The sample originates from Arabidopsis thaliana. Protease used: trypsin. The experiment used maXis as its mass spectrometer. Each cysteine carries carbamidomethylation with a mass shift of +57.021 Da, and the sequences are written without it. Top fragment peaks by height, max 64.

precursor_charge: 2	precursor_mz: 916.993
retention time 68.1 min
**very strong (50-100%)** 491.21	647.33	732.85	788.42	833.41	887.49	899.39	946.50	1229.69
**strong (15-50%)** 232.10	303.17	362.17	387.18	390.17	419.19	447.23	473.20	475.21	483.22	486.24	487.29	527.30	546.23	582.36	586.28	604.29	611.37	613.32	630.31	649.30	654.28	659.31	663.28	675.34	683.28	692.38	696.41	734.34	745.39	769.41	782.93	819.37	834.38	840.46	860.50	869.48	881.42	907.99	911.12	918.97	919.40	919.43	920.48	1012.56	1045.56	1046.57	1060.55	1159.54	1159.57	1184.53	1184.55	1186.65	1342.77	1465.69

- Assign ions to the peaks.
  {"y6": 647.33, "y7": 833.41, "y8": 946.50, "y9": 1045.56, "y11": 1229.69, "y12": 1342.77, "b3": 390.17, "b4": 491.21, "b5": 604.29, "b6": 675.34, "b7": 788.42, "b8": 887.49, "b10": 1186.65, "y6-NH3": 630.31, "b4-H2O": 473.20, "b5-H2O": 586.28, "b8-H2O": 869.48, "a3": 362.17, "parent-H2O++": 907.99, "y9 iso1": 1046.57}

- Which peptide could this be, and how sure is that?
  YPETIALVLWGTDNIK
Certainty: very strong, 98%
Another precursor seems to contribute: GEPSGMLFLSYMVEDR/2 at m/z 915.92, with y5 649.30, b8 819.37, y7 899.39, y9 1159.54